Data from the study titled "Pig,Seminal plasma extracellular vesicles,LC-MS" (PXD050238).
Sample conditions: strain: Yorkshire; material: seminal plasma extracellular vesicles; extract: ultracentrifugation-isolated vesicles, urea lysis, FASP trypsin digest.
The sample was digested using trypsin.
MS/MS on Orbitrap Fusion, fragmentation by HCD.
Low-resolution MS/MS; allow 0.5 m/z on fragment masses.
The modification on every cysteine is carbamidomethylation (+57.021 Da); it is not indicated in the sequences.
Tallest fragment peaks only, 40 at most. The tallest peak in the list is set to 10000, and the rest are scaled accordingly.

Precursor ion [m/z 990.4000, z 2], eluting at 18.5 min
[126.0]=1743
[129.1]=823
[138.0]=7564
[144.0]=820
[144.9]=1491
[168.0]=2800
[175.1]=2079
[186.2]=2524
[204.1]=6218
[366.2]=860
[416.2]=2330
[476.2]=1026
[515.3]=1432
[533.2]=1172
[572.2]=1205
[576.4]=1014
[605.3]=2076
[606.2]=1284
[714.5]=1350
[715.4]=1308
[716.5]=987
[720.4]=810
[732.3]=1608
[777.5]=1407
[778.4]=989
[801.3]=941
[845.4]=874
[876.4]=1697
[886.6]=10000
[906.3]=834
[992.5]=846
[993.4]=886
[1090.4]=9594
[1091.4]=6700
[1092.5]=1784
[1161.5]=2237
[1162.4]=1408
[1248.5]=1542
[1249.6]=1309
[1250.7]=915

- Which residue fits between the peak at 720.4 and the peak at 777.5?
  The gap is 57.1, which matches glycine (G), residue mass 57.0.

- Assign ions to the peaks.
  y1 +R 175.1
y3 +WD 476.2
y4 +E 605.3
y5 +D 720.4
y6 +G 777.5
y7 +E 906.3
y8 +S 993.4
y9 +P 1090.4
y10 +A 1161.5
y11 +S 1248.5
b8 732.3
y10-18^2 572.2
b9-18 801.3
y9 iso1 1091.4
y10 iso1 1162.4
y11 iso1 1249.6

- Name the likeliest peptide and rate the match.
  AAGSSDDQSAPSEGDEWDR
Match confidence: 99%

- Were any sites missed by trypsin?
  Count: 0.

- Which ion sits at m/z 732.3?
  You are looking at b8 at m/z 732.3, which corresponds to the first 8 residues (AAGSSDDQ), charge 1+.

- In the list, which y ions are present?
  y1, y3, y4, y5, y6, y7, y8, y9, y10 and y11.

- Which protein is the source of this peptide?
  Cerebral cavernous malformations 2 protein isoform 2 (A0A480LIB4), residues 504 to 522 (shared; other genes: 8).